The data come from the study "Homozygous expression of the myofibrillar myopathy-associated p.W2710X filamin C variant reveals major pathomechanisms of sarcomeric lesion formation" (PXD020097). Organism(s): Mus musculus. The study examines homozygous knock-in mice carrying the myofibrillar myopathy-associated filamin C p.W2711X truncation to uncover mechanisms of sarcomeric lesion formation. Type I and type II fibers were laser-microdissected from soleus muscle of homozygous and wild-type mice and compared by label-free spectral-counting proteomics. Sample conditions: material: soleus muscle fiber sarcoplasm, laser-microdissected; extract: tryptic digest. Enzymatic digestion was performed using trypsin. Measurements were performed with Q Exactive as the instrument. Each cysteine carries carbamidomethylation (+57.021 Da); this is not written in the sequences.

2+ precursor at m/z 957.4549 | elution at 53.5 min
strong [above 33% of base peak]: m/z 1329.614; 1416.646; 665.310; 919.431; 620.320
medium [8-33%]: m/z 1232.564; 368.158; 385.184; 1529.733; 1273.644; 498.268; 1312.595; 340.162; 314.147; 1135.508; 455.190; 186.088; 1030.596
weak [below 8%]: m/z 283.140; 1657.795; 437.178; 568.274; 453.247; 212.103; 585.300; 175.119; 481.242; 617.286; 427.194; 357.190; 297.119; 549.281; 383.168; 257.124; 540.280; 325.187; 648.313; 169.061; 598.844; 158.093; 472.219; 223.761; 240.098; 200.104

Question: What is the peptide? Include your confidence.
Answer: {"NAAGAISPPSEPSDAITCR": "99%"}

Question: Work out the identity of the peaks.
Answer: 175.12 is y1 | 549.28 is y4 | 620.32 is y5 | 919.43 is y8 | 1135.51 is y10 | 1232.56 is y11 | 1329.61 is y12 | 665.31 is y12++ | 1416.65 is y13 | 1529.73 is y14 | 1657.80 is y16 | 186.09 is b2 | 257.12 is b3 | 314.15 is b4 | 385.18 is b5 | 498.27 is b6 | 585.30 is b7 | 1312.60 is y12-NH3 | 169.06 is b2-NH3 | 240.10 is b3-NH3 | 297.12 is b4-NH3 | 368.16 is b5-NH3 | 481.24 is b6-NH3 | 568.27 is b7-NH3 | 158.09 is a2 | 357.19 is a5 | 200.10 is internal AAG

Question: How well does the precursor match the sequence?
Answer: The error is +0.2 ppm, given a calculated m/z of 957.4547.

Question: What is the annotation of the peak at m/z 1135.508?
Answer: Assignment for m/z 1135.508: y10, i.e. the last 10 residues (SEPSDAITCR), charge 1+.